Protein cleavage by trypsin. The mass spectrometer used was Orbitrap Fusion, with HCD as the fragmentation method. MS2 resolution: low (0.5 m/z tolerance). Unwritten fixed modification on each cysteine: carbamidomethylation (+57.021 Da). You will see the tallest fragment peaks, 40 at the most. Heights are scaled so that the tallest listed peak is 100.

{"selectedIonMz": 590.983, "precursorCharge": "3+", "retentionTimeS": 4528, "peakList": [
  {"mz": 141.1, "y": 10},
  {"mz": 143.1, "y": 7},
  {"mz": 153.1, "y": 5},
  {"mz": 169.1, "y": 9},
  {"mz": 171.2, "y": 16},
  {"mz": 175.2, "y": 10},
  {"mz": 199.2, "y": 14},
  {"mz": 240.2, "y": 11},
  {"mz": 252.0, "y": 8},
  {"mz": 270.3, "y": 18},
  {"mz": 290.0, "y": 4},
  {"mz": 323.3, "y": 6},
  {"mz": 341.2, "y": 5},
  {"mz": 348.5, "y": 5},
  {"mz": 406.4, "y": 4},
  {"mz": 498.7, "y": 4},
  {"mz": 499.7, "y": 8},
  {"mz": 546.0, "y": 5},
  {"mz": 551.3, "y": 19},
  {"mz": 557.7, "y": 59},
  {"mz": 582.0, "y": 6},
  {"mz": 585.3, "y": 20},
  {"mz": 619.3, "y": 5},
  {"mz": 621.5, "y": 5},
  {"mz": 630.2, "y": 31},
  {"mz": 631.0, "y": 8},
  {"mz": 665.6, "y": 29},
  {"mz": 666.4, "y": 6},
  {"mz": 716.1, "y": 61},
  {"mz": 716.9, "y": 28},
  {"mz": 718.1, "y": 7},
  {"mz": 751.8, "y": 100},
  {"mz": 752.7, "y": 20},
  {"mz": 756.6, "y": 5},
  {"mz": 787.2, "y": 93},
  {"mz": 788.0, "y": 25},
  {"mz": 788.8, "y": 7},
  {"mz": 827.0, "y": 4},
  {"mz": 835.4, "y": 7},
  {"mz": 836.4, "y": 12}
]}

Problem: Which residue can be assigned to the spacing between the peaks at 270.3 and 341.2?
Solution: Subtraction gives 70.9, which matches the residue mass of alanine (A) (71.0).

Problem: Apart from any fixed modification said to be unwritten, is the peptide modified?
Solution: The answer is no.

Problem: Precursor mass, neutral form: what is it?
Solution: First m/z − 1.00728, then × 3: 1769.927 Da.

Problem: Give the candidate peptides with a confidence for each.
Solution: TPAATAPLRDWLATMR, almost certain, 99%

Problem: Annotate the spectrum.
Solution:
ion	m/z
y1 +R	175.2
y10^2	630.2
y11^2 +A	665.6
y12^2 +T	716.1
y13^2 +A	751.8
y14^2 +A	787.2
y15^2 +P	835.4
y15^3	557.7
b2 +TP	199.2
b3 +A	270.3
b4 +A	341.2
b4-18	323.3
a2 or b4^2	171.2
parent-18^3	585.3

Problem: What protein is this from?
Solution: Uncharacterized protein (TK0001_5686, A0A2N9AY53), residues 31 to 46; number of other genes with the same peptide: 1.